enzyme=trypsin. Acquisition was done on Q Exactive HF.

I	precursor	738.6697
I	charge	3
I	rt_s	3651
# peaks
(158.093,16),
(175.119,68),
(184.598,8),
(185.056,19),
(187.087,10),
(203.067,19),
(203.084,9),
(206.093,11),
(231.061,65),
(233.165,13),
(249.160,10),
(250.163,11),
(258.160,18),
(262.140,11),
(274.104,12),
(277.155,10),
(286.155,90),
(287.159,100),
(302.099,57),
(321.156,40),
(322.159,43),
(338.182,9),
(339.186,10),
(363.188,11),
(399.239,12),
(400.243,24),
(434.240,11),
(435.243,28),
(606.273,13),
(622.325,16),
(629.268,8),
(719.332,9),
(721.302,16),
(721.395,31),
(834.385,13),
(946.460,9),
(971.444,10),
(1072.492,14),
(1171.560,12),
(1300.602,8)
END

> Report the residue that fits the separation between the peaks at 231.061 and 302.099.
Gap 71.038: alanine (A), residue mass 71.037.

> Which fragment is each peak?
262.14: y2 +DK; 363.19: y3 +T; 606.27: y5 +NE; 721.30: y6 +D; 834.39: y7 +I; 971.44: y8 +H; 1072.49: y9 +T; 1171.56: y10 +V; 1300.60: y11 +E; 719.33: y12++ +H; 231.06: b2 +DD; 302.10: b3 +A; 203.07: a2; 274.10: a3; 338.18: internal VTH

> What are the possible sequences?
DDAIFTNHEVTHIDNETDK
Estimated confidence: 0.99

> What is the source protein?
FAD-binding domain-containing protein (QU38_05310, A0AA40MJT8), residues 110 to 128; the same sequence is also encoded elsewhere (other genes: 5).

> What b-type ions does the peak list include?
b2 and b3.

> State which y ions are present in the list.
y2, y3, y5, y6, y7, y8, y9, y10, y11 and y12.

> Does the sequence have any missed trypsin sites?
Count: 0.